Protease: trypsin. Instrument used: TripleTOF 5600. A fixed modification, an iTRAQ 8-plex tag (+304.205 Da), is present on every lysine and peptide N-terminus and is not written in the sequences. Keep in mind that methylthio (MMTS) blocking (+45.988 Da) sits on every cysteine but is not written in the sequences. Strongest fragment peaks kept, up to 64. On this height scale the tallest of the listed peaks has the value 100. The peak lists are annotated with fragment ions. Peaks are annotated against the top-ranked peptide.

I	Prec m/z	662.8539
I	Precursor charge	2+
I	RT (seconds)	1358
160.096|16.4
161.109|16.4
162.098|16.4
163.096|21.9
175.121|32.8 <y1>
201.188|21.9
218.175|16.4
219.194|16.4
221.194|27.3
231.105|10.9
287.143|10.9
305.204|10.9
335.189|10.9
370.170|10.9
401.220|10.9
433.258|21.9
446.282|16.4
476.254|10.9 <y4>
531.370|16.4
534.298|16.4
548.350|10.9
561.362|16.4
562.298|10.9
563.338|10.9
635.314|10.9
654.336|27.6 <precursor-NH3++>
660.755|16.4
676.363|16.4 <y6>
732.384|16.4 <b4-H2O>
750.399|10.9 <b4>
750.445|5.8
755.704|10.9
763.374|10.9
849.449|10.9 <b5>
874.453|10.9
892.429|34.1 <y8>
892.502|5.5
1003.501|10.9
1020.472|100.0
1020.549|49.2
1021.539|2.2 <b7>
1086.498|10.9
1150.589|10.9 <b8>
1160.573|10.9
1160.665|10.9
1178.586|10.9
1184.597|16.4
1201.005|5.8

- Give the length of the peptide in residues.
  Peptide length = 9 residues.

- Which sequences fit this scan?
  QESTVATER
Estimated probability: 0.99

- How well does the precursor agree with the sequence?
  The expected m/z is 662.8541, making the error -0.4 ppm.

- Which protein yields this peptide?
  Pinin (PNN, Q9H307), residues 158 to 166.

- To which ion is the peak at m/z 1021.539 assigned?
  m/z 1021.539 is assigned as b7, that is, the first 7 residues (QESTVAT), charge 1+.

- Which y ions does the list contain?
  y1, y4, y6 and y8.